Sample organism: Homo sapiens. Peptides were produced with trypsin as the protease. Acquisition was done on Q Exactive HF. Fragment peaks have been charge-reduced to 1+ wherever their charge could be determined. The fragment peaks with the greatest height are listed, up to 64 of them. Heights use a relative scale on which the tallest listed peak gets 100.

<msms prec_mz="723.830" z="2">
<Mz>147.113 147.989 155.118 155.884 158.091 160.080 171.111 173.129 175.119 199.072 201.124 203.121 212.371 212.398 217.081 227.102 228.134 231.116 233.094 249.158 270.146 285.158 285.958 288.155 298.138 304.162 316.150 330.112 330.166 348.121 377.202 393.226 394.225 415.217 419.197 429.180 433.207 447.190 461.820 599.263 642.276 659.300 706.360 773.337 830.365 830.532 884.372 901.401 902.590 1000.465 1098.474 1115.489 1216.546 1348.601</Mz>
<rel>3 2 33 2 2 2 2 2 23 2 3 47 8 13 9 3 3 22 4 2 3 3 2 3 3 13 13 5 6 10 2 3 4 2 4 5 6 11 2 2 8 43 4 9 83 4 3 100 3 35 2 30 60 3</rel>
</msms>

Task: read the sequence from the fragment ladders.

The precursor at m/z 723.830, charge 2+, has a neutral mass of 1445.645 Da.

Reading from the C-terminal end, the y series starts at water plus a proton (19.018):
y1 175.119: +156.101 = R
y2 304.162: +129.043 = E
y3 433.207: +129.045 = E
y5 659.300: +226.093 = maybe E + P; order not shown
y6 773.337: +114.037 = N
y7 830.365: +57.028 = G
y8 901.401: +71.036 = A
y9 1000.465: +99.064 = V
y10 1115.489: +115.024 = D
y11 1216.546: +101.057 = T
The whole peptide (MH+) lies 230.11 above the last y ion, matching maybe E + T, or M + V; order not shown

Beginning at a proton (1.007), read the b ions from the N-terminus:
b2 231.116: +230.109 = maybe E + T, or M + V; order not shown
b4 447.190: +216.074 = maybe C + L/I, or D + T, or E + S; order not shown

Partial sequence: <230.109>TDVAGN<226.093>EER.

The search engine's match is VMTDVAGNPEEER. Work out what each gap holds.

- VM: calculated 230.109, observed 230.109
- PE: calculated 226.095, observed 226.093
The peptide's calculated mass is 1445.646 Da.

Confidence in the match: 99%
Labelled peaks: 158.09 [y1-NH3], 171.11 [internal-VA], 175.12 [y1], 199.07 [internal-TD-H2O], 203.12 [a2], 217.08 [internal-TD], 227.10 [internal-PE], 228.13 [internal-VAG], 231.12 [b2], 233.09 [internal-MT], 298.14 [internal-TDV-H2O], 304.16 [y2], 316.15 [internal-TDV], 330.11 [internal-MTD-H2O], 348.12 [internal-MTD], 419.20 [a4], 429.18 [b4-H2O], 433.21 [y3], 447.19 [b4], 642.28 [y5-NH3], 659.30 [y5], 773.34 [y6], 830.37 [y7], 884.37 [y8-NH3], 901.40 [y8], 1000.47 [y9], 1098.47 [y10-NH3], 1115.49 [y10], 1216.55 [y11]